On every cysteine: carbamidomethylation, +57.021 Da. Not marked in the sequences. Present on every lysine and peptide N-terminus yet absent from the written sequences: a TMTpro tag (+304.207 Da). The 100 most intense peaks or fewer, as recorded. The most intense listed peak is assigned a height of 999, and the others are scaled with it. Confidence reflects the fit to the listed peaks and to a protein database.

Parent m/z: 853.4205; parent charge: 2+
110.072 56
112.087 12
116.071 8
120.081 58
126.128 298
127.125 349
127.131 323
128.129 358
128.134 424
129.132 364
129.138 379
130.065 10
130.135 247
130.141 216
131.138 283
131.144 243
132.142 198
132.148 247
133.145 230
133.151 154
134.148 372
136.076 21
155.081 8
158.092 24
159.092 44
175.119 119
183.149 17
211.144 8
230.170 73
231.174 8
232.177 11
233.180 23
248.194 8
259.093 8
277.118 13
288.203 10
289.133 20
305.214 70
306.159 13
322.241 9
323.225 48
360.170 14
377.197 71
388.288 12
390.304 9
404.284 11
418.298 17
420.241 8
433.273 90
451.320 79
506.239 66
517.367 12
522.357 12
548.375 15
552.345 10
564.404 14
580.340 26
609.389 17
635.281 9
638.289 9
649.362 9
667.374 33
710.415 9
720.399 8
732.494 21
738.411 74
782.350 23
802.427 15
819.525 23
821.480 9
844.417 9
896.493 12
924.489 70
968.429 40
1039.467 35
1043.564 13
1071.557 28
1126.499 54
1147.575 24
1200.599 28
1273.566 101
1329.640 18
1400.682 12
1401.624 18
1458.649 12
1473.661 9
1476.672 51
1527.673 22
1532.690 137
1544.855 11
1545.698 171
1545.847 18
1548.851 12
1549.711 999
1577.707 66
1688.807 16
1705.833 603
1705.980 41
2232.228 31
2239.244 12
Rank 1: QFSAWFEEAMR (99%)
Formula: C72[13C]7H113N17[15N]2O21S; Monoisotopic mass: 1704.8255 Da; Error: +0.6 ppm; Explained intensity: 74%; Species: Python bivittatus
Marked peaks: immonium R-NH3 = 112.087, immonium F = 120.081, tag reporter = 126.128, tag reporter = 127.125, tag reporter = 127.131, tag reporter = 128.129, tag reporter = 128.134, tag reporter = 129.132, tag reporter = 129.138, tag reporter = 130.135, tag reporter = 130.141, tag reporter = 131.138, tag reporter = 131.144, tag reporter = 132.142, tag reporter = 132.148, tag reporter = 133.145, tag reporter = 133.151, tag reporter = 134.148, y1-NH3 = 158.092, immonium W = 159.092, y1 = 175.119, y2-NH3 = 289.133, cleaved tag = 305.214, y2 = 306.159, y3-NH3 = 360.170, y3 = 377.197, b1 = 433.273, y4 = 506.239, a2 = 552.345, b2 = 580.340, y5 = 635.281, b3-H2O = 649.362, b3 = 667.374, a4 = 710.415, b4-H2O = 720.399, b4 = 738.411, y6 = 782.350, precursor-H2O++ = 844.417, a5 = 896.493, b5 = 924.489, y7 = 968.429, y8 = 1039.467, a6 = 1043.564, b6 = 1071.557, y9 = 1126.499, b7 = 1200.599, y10 = 1273.566, b8 = 1329.640, b9 = 1400.682, precursor = 1705.833

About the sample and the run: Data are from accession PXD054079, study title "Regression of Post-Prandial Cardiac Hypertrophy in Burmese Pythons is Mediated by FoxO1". The sample originates from Python bivittatus. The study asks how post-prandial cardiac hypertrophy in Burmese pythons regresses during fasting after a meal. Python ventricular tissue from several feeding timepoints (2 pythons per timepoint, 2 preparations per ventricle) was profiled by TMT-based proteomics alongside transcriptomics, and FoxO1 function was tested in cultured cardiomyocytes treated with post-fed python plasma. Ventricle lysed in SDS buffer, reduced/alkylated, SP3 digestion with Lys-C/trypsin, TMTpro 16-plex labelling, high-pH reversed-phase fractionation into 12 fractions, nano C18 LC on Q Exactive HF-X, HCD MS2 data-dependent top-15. Sample details: material: heart ventricle tissue; mixed: pooled feeding timepoints (TMT multiplex). enzyme=trypsin. Spectra from Q Exactive HF-X. Fragment peaks have been charge-reduced to 1+ wherever their charge could be determined.